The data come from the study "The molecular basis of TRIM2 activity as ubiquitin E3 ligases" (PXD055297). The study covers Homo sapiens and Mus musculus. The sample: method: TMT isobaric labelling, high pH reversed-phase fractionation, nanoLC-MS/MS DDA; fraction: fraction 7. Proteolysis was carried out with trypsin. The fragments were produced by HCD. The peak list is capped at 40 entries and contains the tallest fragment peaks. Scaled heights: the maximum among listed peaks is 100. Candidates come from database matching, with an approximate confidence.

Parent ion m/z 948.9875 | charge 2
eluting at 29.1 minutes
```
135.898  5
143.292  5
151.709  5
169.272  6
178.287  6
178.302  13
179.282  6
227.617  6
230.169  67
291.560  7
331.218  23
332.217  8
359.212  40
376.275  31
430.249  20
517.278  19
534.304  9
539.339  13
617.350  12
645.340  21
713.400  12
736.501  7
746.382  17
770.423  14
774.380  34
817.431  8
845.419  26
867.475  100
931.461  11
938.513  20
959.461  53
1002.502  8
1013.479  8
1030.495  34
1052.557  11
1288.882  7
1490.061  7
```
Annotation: 376.275 [y1], 539.339 [y2], 713.400 [y4], 770.423 [y5], 867.475 [y6], 938.513 [y7], 1052.557 [y8], 359.212 [b1], 430.249 [b2], 517.278 [b3], 645.340 [b4], 774.380 [b5], 845.419 [b6], 959.461 [b7], 1030.495 [b8], 1013.479 [b8-NH3], 331.218 [a1], 746.382 [a5], 931.461 [a7], 1002.502 [a8], 230.169 [whole tag]
Match: (+229.16)-EASQEANAPGSSYK(+229.16)
Reliability: very strong, 99%
PTMs: a TMT 6/10/11-plex tag on the N-terminus and a TMT 6/10/11-plex tag on K14
Chemical formula: C75[13C]8H131N19[15N]2O29
Calculated monoisotopic mass: 1895.9631 Da
Precursor mass error: -1.4 ppm
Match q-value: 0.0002
Protein: Probable RNA-binding protein 19 (Rbm19, Q8R3C6)
Position in protein: 481-494
Neutral mass: 1895.960 Da